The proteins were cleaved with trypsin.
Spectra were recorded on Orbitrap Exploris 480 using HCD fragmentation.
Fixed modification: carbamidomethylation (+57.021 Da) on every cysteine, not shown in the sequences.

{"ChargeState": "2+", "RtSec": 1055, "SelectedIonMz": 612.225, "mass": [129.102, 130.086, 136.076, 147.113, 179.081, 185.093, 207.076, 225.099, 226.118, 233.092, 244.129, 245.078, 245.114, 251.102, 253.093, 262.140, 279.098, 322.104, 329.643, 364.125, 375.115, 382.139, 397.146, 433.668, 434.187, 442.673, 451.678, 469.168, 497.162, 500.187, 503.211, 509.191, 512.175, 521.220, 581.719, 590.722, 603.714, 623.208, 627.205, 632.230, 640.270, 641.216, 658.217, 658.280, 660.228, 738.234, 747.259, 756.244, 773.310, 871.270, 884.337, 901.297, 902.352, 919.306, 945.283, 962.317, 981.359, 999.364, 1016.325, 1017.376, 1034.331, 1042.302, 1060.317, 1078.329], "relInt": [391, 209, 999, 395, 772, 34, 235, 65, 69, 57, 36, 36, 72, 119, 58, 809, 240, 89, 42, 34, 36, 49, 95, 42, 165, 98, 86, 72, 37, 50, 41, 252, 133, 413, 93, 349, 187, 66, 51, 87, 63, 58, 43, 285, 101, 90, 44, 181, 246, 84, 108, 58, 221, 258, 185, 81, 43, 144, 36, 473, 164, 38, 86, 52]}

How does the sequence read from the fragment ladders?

The neutral mass of the precursor (m/z 612.225, 2+) is 1222.435 Da.

Take water plus a proton (19.018) as the start and read the y series from the C-terminus:
y1 147.113: +128.095 = K
y2 262.140: +115.027 = D
y4 434.187: +172.047 = possibly D + G (order not shown)
y5 521.220: +87.033 = S
y6 658.280: +137.060 = H
y7 773.310: +115.030 = D
y8 902.352: +129.042 = E
y9 1017.376: +115.024 = D
MH+ exceeds the last y ion by 206.07, corresponding to Y with the terminal +43.01

b ions, from the N-terminus, starting at a proton (1.007):
b1 207.076: +206.069 = Y with the terminal +43.01
b2 322.104: +115.028 = D
b? 962.317: +640.213 = a gap that this step does not resolve
Remaining mass between the last b ion and MH+ - H2O: 243.12 = possibly D + K, or G + W, or R + S (order not shown)

Result: (carb)-YDEDHS[gap 172.047]DK, incomplete where a mass is shown.

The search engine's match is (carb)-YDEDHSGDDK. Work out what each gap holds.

172.047: GD, 172.048 by calculation
The peptide's calculated mass is 1222.437 Da.

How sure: very likely
Annotated peaks:
y1	147.11
y2	262.14
y4	434.19
y5	521.22
y6	658.28
y6^2+	329.64
y7	773.31
y8	902.35
y8^2+	451.68
y9	1017.38
y9^2+	509.19
b1	207.08
b2	322.10
b8	962.32
y1-18	129.10
y1-17	130.09
y2-18	244.13
y2-17	245.11
y5-18	503.21
y6-18	640.27
y8-18	884.34
y8-18^2+	442.67
y9-18	999.36
y9-18^2+	500.19
a1	179.08
parent-17^2+	603.71
int. HS	225.10
int. DE	245.08
int. DH	253.09
int. EDH-18	364.13
int. SGDD	375.12
int. EDH	382.14
int. DHSG	397.15
int. EDHS	469.17
int. DEDH	497.16
Imm-Y	136.08